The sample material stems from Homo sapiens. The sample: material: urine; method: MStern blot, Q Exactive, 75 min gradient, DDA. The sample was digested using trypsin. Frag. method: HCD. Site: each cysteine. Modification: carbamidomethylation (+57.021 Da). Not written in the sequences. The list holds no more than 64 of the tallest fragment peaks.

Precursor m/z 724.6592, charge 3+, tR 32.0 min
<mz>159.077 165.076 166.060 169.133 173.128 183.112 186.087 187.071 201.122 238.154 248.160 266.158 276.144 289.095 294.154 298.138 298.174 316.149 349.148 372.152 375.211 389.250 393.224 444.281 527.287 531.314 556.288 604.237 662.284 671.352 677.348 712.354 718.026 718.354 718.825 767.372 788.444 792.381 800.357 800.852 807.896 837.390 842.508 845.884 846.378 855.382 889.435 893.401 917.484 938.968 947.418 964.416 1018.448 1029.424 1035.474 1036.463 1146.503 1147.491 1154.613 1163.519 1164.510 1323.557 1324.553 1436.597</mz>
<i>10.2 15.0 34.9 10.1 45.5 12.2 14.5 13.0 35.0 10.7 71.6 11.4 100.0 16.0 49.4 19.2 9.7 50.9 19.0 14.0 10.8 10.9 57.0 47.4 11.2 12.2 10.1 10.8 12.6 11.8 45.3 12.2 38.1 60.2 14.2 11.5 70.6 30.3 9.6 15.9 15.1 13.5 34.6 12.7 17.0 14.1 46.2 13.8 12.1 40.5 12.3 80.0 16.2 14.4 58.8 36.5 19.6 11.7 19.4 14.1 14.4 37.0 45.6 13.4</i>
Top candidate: LSDAGQYLCQAGDDSNSNKK via the M+1 peak
Assignment confidence: favoured, 75%
Next best: LSDAGQ(deam)YLCQAGDDSNSNKK (outside chance, 10%)
Protein: Polymeric immunoglobulin receptor (PIGR, P01833)
Position in protein: 212-231
Taxon: Homo sapiens
Precursor neutral mass: 2170.956 Da (M+1 peak)
Explained peaks, taking the likeliest candidate: [(389.250, "y3"), (677.348, "y6"), (792.381, "y7"), (964.416, "y9"), (1035.474, "y10"), (1163.519, "y11"), (1323.557, "y12"), (662.284, "y12^2"), (718.825, "y13^2"), (800.357, "y14^2"), (201.122, "b2"), (316.149, "b3"), (947.418, "y9-NH3"), (1018.448, "y10-NH3"), (1146.503, "y11-NH3"), (855.382, "y15-H2O^2"), (183.112, "b2-H2O"), (298.138, "b3-H2O"), (173.128, "a2"), (349.148, "int GQY"), (372.152, "int DAGQ"), (800.852, "y14^2 isotope"), (1324.553, "y12 isotope")]